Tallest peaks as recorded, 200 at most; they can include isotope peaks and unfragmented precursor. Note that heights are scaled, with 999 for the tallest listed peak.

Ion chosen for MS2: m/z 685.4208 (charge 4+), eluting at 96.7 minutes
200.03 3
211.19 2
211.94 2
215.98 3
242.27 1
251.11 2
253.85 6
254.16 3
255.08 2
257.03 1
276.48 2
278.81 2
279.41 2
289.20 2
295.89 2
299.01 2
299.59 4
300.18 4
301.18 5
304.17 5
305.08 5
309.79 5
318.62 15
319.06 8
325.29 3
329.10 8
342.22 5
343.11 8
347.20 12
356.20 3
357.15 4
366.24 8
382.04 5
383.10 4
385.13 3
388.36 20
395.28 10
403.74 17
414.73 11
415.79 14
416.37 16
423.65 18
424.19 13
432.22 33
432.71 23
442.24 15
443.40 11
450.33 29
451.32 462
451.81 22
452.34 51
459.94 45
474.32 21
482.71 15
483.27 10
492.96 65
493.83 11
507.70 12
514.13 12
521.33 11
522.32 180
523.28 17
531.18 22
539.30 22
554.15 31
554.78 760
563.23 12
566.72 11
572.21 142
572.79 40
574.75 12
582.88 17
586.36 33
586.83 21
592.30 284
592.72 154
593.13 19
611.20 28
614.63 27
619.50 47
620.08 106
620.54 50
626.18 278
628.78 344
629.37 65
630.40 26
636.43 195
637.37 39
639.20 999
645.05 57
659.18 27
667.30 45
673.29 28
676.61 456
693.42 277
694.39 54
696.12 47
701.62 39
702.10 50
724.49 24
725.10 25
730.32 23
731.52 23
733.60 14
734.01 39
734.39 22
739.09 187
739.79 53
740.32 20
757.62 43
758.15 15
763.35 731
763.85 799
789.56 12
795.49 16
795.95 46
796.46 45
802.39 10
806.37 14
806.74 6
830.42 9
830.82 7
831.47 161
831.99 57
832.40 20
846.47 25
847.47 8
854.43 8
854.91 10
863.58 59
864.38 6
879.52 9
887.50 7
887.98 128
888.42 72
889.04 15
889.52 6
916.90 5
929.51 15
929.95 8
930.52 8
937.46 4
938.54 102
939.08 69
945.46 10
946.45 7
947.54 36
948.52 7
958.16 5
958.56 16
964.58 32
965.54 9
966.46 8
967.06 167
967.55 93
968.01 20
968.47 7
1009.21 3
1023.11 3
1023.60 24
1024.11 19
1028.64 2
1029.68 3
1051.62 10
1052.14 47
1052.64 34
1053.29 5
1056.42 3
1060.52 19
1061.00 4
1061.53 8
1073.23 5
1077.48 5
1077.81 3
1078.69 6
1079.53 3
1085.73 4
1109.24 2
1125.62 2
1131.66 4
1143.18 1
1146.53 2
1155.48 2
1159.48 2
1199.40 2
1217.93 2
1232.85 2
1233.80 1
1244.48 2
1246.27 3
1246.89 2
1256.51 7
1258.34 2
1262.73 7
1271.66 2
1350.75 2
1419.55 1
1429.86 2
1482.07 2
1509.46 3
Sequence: (tmtpro)-AIEIVDK(tmtpro)VNALTGLGNAK(tmtpro) (prob. 99%)
Mods: a TMTpro tag on the N-terminus, a TMTpro tag on K7 and a TMTpro tag on K18 | Formula: C104[13C]21H215N25[15N]6O35 | Monoisotopic mass: 2737.6524 Da | Precursor mass error: +0.6 ppm | Bonds covered: 11 of 17 | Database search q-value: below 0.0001 | Source protein: Hydroxypyruvate isomerase (KY5_6539c, A0A291QJ56) | Residues whose order the peaks leave open: A1-I4, V5-V8
Explained peaks: y6(2+) (432.22); y1 (451.32); y2 (522.32); y2 M+1 (523.28); y8(2+) (539.30); y3 (636.43); y3 M+1 (637.37); y4 (693.42); y4 M+1 (694.39); b4 (731.52); b8(2+) (739.09); b9(2+) (795.95); b10(2+) (831.47); y6-17 (846.47); y6-17 M+1 (847.47); y6 (863.58); y6 M+1 (864.38); b11(2+) (887.98); b12(2+) (938.54); y7-17 (947.54); y7-17 M+1 (948.52); y7 (964.58); y7 M+1 (965.54); b13(2+) (967.06); b14(2+) (1023.60)

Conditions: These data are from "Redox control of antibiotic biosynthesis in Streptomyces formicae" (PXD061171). Sample organism: Streptomyces formicae. Recorded for this sample: material: whole-cell biomass; medium: SFM agar; time: 5 days growth. Digestion enzyme: trypsin. Instrument used: Orbitrap Eclipse. Fragmentation used: CID. Expect fragment mass errors of up to 0.5 m/z.